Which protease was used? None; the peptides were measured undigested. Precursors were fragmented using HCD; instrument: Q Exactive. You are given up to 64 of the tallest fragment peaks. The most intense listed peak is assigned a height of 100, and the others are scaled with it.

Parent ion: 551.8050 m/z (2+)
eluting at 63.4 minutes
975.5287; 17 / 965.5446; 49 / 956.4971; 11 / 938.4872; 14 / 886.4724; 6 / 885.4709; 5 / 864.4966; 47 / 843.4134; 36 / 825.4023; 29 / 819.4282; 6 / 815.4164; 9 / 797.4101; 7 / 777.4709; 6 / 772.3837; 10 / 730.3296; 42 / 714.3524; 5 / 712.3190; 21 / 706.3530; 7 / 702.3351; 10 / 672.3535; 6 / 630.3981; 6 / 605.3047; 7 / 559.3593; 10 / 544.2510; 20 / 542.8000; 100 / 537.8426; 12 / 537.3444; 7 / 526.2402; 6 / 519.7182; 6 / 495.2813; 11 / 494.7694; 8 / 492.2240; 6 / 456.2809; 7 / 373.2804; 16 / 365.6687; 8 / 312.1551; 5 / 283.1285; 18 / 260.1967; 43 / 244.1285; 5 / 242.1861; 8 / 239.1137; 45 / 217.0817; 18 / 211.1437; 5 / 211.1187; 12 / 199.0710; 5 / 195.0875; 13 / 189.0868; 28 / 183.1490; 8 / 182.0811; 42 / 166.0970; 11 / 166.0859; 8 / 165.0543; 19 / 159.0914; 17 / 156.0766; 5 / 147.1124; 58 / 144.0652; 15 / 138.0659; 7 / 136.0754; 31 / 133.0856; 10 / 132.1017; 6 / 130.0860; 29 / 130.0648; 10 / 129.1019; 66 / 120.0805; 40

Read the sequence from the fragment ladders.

From precursor m/z 551.8050 and charge 2+, the neutral mass comes to 1101.595 Da.

y ladder (C-terminus first), start = water + proton (19.018):
y1 147.1124: +128.0946 = K
y2 260.1967: +113.0843 = L/I
y3 373.2804: +113.0837 = L/I
y4 559.3593: +186.0789 = W
y5 630.3981: +71.0388 = A
y6 777.4709: +147.0728 = F
y7 864.4966: +87.0257 = S
y8 965.5446: +101.0480 = T
End of the y ladder to MH+: 137.06 = H

b ions read from the N-terminal end; the starting point is a proton (1.007):
b2 239.1137: +238.1064 = maybe H + T; order not shown
b ion 544.2510: +305.1373 = a gap that this step does not resolve
b ion 730.3296: +186.0786 = W
b ion 843.4134: +113.0838 = L/I
b ion 956.4971: +113.0837 = L/I
Spacing between the final b ion and MH+ minus water: 128.10 = K

The matching sequence is HTSFAWLLK, which has a calculated mass of 1101.597 Da. The mass differences alone cannot distinguish L from I.

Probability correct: 99%
Fragment annotation: 120.0805 = immonium F; 129.1019 = y(1)-H2O; 130.0860 = y(1)-NH3; 147.1124 = y(1); 159.0914 = immonium W; 189.0868 = internal TS; 211.1187 = a(2); 239.1137 = b(2); 242.1861 = y(2)-H2O; 260.1967 = y(2); 365.6687 = b(6)^2; 373.2804 = y(3); 492.2240 = internal SFAW; 526.2402 = b(5)-H2O; 542.8000 = precursor-H2O^2; 544.2510 = b(5); 559.3593 = y(4); 630.3981 = y(5); 702.3351 = a(6); 712.3190 = b(6)-H2O; 730.3296 = b(6); 777.4709 = y(6); 815.4164 = a(7); 825.4023 = b(7)-H2O; 843.4134 = b(7); 864.4966 = y(7); 938.4872 = b(8)-H2O; 956.4971 = b(8); 965.5446 = y(8)